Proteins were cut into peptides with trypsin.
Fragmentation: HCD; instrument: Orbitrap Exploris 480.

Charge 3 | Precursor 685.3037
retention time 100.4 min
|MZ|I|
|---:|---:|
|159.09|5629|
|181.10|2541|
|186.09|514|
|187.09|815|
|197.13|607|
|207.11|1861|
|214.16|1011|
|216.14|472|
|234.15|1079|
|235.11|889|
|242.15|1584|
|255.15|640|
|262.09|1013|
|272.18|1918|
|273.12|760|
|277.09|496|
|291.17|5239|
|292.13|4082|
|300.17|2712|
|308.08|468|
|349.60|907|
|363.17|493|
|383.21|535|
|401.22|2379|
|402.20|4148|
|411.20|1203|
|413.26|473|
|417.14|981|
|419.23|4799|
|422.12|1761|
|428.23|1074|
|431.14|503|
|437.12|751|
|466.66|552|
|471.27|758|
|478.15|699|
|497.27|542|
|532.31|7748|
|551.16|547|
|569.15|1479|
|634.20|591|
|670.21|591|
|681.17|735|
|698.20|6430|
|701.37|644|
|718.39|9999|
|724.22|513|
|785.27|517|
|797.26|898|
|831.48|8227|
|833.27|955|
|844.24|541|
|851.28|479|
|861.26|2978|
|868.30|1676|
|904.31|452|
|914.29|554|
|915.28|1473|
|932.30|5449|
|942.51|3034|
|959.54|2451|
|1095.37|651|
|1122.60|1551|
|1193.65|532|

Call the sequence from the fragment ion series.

The 3+ precursor at m/z 685.3037 corresponds to a neutral mass of 2052.889 Da.

Here is the y series, read from the C-terminus and starting from water plus a proton (19.018):
y2 234.15: +215.13 = possibly K + S (order not shown)
y3 291.17: +57.02 = G
y4 419.23: +128.06 = Q
y5 532.31: +113.08 = L/I
y6 718.39: +186.08 = W
y7 831.48: +113.09 = L/I
y8 959.54: +128.06 = Q
y9 1122.60: +163.06 = Y
MH+ minus the last y ion: 931.30 = an unread stretch

b series, reading in from the N-terminus, initial value a proton (1.007):
b2 262.09: +261.08 = possibly C(+57.02) + T, or M(+15.99) + N (order not shown)
b3 422.12: +160.03 = C(+57.02)
b4 569.15: +147.03 = M(+15.99)
b5 698.20: +129.05 = E
b6 861.26: +163.06 = Y
b7 932.30: +71.04 = A
b8 1095.37: +163.07 = Y

That gives <261.08>C(cam)M(ox)EYAYQLWLQG<215.13>; these steps do not settle the rest. Leu and Ile weigh the same, so both are written L.

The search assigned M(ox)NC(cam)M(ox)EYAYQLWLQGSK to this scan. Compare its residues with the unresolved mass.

The gap of 261.08 is M(ox)N, calculated 261.078.
The gap of 215.13 is SK, calculated 215.127.
Its calculated mass is 2052.874 Da, and the precursor gives 2052.889.

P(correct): 99%
Explained peaks: y2 at 234.15, y3 at 291.17, y4 at 419.23, y5 at 532.31, y6 at 718.39, y7 at 831.48, y8 at 959.54, y9 at 1122.60, b2 at 262.09, b3 at 422.12, b4 at 569.15, b5 at 698.20, b6 at 861.26, b7 at 932.30, b8 at 1095.37, y2-H2O at 216.14, y4-H2O at 401.22, y4-NH3 at 402.20, y6-NH3 at 701.37, y8-NH3 at 942.51, y8-H2O(2+) at 471.27, b5-CH4SO at 634.20, b5-NH3 at 681.17, b6-CH4SO at 797.26, b6-NH3 at 844.24, b7-CH4SO at 868.30, b7-H2O at 914.29, b7-NH3 at 915.28, a5 at 670.21, a6 at 833.27, a7 at 904.31, int. QG at 186.09, int. YA-CO at 207.11, int. QL-CO at 214.16, int. YA at 235.11, int. QL at 242.15, int. LW-CO at 272.18, int. QGS at 273.12, int. M(ox)E at 277.09, int. YQ at 292.13, int. LW at 300.17, int. C(cam)M(ox) at 308.08, int. AYQ at 363.17, int. LWL at 413.26, int. QLW at 428.23, int. C(cam)M(ox)E at 437.12, int. NC(cam)M(ox)E at 551.16, W immonium at 159.09